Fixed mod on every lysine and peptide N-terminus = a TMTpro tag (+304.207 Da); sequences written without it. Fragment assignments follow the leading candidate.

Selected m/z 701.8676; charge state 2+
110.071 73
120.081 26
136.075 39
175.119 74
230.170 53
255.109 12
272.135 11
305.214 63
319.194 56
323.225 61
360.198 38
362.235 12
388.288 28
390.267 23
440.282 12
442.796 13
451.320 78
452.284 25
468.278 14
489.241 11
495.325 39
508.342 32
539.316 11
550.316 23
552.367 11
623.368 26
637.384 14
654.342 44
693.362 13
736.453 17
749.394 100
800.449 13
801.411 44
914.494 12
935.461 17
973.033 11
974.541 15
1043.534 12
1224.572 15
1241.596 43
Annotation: 175.12 y_1, 360.20 y_3, 489.24 y_4, 749.39 y_6, 935.46 y_8, 468.28 b_1, 539.32 b_2, 654.34 b_3, 801.41 b_4, 914.49 b_5, 1043.53 b_6, 272.14 y_2-NH3, 440.28 a_1, 120.08 F immonium, 136.08 Y immonium, 305.21 intact tag
Top candidate: YADFIEANR 99%
Molecular formula: C57[13C]7H96N14[15N]2O19; Precursor mass error: -0.5 ppm; From protein: Rho GTPase-activating protein 21 (Arhgap21, Q6DFV3); Stretches of unproven order: A7-N8

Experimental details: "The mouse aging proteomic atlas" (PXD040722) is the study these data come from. Taxonomy: Mus musculus. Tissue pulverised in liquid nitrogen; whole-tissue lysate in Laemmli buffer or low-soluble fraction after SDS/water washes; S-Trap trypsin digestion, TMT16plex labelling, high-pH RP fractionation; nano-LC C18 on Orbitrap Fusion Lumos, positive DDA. Experimental condition: strain: C57BL/6J; genotype: wild type; mixed in run: ages 6, 15, 24 and 30 months. Enzyme: trypsin. Source instrument: Orbitrap Fusion Lumos.